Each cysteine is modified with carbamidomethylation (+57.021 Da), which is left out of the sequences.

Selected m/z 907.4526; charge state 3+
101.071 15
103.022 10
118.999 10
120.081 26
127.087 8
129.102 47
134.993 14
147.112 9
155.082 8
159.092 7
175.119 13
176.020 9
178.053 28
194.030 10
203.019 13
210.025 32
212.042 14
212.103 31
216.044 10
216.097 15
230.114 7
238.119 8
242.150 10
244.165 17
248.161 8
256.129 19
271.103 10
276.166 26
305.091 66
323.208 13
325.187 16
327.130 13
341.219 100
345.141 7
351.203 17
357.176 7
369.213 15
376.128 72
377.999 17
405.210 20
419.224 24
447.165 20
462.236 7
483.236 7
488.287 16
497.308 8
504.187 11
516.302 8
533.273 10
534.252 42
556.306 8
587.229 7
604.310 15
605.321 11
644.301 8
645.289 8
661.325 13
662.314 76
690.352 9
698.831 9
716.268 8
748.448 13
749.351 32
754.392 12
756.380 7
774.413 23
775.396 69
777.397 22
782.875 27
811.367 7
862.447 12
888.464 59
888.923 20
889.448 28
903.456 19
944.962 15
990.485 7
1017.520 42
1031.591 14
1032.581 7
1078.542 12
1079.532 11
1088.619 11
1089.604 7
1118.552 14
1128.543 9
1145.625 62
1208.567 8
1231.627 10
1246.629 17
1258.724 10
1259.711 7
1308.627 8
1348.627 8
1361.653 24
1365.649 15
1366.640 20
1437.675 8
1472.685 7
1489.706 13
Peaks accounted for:
175.119	y1 +R
276.166	y2 +T
405.210	y3 +E
534.252	y4 +E
662.314	y5 +Q
775.396	y6 +L
888.464	y7 +L
1017.520	y8 +E
1246.629	y10 +TQ
1361.653	y11 +D
1489.706	y12 +Q
462.236	b4
533.273	b5 +A
604.310	b6 +A
661.325	b7 +G
774.413	b8 +L
903.456	b9 +E
990.485	b10 +S
1118.552	b11 +Q
1231.627	b12 +L
645.289	y5-NH3
1128.543	y9-NH3
1472.685	y12-NH3
644.301	b7-NH3
242.150	int(AGL)
327.130	int(ESQ-H2O)
345.141	int(ESQ)
357.176	int(LQD)
101.071	Imm-Q
120.081	Imm-F
Best hit: FAKDAAGLESQLQDTQELLQEETR
Estimated probability: 0.99
Other contenders: n/a
Modified residues: none
Molecular formula: C115H186N32O44
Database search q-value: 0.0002
Organism: Mus musculus
Precursor neutral mass: 2719.336 Da
Stretches of unproven order: F1-D4, T15-Q16

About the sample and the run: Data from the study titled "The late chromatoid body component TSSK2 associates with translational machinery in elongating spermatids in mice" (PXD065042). Sample from Mus musculus. The sample: strain: C57BL/6; material: testis lysate; treatment: anti-TSSK2 immunoprecipitation; extract: co-immunoprecipitation on Protein G beads. Protease used: trypsin. Acquired on Q Exactive HF with HCD.